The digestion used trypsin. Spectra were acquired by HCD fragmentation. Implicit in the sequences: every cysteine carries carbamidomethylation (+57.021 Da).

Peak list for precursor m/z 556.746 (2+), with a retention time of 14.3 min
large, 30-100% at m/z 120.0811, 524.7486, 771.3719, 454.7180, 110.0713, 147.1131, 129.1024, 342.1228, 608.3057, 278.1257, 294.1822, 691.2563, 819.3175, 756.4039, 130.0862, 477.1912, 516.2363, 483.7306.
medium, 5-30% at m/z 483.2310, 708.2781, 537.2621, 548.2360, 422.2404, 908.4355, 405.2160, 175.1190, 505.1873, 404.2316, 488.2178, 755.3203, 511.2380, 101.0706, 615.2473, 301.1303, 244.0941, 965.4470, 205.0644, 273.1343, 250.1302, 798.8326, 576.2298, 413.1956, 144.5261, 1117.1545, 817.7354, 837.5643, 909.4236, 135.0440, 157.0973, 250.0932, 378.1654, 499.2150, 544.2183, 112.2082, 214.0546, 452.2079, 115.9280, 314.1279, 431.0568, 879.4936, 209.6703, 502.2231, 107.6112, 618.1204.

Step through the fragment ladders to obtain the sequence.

With a charge of 2+, the precursor at m/z 556.746 amounts to 1111.477 Da as a neutral molecule.

For the y series, read from the C-terminus and start from water plus a proton (19.018):
y1 147.1131: +128.0953 = K
y2 294.1822: +147.0691 = F
y3 422.2404: +128.0582 = Q
y4 537.2621: +115.0217 = D
y5 608.3057: +71.0436 = A
y6 771.3719: +163.0662 = Y
y7 908.4355: +137.0636 = H
y8 965.4470: +57.0115 = G
From: last y ion; to: whole peptide (MH+); difference: 147.04 = M(+15.99)

b ions: N-terminus first, starting mass one proton (1.007):
b2 205.0644: +204.0571 = perhaps G + M(+15.99) (order unknown)
b3 342.1228: +137.0584 = H
b4 505.1873: +163.0645 = Y
b5 576.2298: +71.0425 = A
b6 691.2563: +115.0265 = D
b7 819.3175: +128.0612 = Q
Delta (MH+ - H2O - last b): 275.16 = perhaps F + K (order unknown)

The peptide comes out as M(+15.99)GHYADQFK, calculated mass 1111.476 Da.

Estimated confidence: 0.99
Peak identities: 147.1131 (y1); 294.1822 (y2); 422.2404 (y3); 537.2621 (y4); 608.3057 (y5); 771.3719 (y6); 908.4355 (y7); 454.7180 (y7++); 965.4470 (y8); 483.2310 (y8++); 205.0644 (b2); 342.1228 (b3); 505.1873 (b4); 576.2298 (b5); 691.2563 (b6); 819.3175 (b7); 129.1024 (y1-H2O); 130.0862 (y1-NH3); 404.2316 (y3-H2O); 405.2160 (y3-NH3); 278.1257 (b3-CH4SO); 244.0941 (b4-H2O++); 314.1279 (a3); 477.1912 (a4); 524.7486 (p-CH4SO++); 548.2360 (p-NH3++); 273.1343 (int HY-CO); 301.1303 (int HY); 101.0706 (immonium Q); 110.0713 (immonium H); 120.0811 (immonium F); 483.7306 (y8++ iso1)